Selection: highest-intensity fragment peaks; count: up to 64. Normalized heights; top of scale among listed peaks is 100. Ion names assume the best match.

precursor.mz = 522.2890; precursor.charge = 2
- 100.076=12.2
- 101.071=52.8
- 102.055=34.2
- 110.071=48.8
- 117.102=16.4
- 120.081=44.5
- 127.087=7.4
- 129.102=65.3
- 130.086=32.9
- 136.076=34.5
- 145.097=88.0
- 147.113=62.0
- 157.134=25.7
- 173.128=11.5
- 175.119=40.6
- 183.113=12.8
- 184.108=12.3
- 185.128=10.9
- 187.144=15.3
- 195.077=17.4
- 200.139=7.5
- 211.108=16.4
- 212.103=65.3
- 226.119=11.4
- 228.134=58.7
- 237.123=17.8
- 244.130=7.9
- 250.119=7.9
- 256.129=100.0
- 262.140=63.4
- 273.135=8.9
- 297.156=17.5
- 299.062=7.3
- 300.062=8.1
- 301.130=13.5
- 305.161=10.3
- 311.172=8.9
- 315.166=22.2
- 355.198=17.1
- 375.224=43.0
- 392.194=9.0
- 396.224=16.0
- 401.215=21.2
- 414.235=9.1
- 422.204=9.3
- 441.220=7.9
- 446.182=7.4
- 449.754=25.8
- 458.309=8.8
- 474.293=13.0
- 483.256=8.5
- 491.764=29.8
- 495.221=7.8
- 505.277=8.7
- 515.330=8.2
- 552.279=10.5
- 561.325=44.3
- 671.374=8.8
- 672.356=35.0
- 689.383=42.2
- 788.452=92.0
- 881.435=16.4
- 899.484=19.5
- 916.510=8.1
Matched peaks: 147.113 y1 +K; 262.140 y2 +D; 375.224 y3 +I; 474.293 y4 +V; 561.325 y5 +S; 689.383 y6 +Q; 788.452 y7 +V; 916.510 y8 +Q; 256.129 b2 +[+26.0157]-TQ; 355.198 b3 +V; 483.256 b4 +Q; 129.102 y1-18; 130.086 y1-17; 244.130 y2-18; 671.374 y6-18; 672.356 y6-17; 899.484 y8-17; 449.754 y8-18^2; 552.279 b5-18; 100.076 a1; 228.134 a2; 297.156 int. VQS-18; 315.166 int. VQS; 414.235 int. VQSV; 101.071 imm Q
Assignment: [+26.0157]-TQVQSVIDK, probability 90%
Calculated mass: 1042.5659 Da
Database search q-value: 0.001
From protein: Apolipoprotein A-I (Apoa1, Q00623)
Residues: 248-256
Taxon: Mus musculus
Observed mass: 1042.563 Da
Order not fixed by the main ion series: none

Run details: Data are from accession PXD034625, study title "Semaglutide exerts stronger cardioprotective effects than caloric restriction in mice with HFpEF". Organism(s): Mus musculus. Recorded for this sample: material: blood plasma. Enzyme: trypsin. Peptides were fragmented with HCD.